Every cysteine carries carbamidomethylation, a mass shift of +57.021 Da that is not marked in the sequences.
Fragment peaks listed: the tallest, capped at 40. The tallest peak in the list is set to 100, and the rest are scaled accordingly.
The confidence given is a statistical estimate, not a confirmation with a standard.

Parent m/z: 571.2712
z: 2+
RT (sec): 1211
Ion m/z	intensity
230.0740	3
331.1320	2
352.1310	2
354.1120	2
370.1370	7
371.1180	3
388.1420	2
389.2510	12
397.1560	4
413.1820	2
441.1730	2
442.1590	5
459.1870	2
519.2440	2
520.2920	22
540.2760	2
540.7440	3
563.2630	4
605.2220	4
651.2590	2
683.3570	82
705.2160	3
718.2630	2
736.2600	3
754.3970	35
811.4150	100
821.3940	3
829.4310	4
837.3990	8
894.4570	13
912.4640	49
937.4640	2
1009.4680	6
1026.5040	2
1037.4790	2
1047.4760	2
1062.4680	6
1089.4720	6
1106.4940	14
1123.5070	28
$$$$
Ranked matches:
1) DNTGAYMTLR (confidence 99%)
Error: +3.9 ppm
Bond coverage: 7 of 9
Assignments:
y7	811.4150
y5	683.3570
y8	912.4640
y6	754.3970
y4	520.2920
y8-H2O	894.4570
y3	389.2510
b4-H2O	370.1370
y9-NH3	1009.4680
b5-NH3	442.1590
b6-NH3	605.2220
b7-NH3	736.2600
b4-NH3	371.1180
b2	230.0740
b4	388.1420
b5	459.1870
b5-H2O	441.1730
y9	1026.5040

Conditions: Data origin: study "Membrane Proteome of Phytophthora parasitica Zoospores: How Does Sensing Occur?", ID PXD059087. Taxonomy: Phytophthora nicotianae. Sample details: material: zoospore flagella membrane fraction; time: zoospore stage; medium: V8 liquid medium, then 2% water agar for 7 days, zoospores released in water; extract: membrane-enriched (Mem-PER), SDS-PAGE gel band in-gel tryptic digest. Digestion was done with trypsin. Analysis was carried out on timsTOF Pro.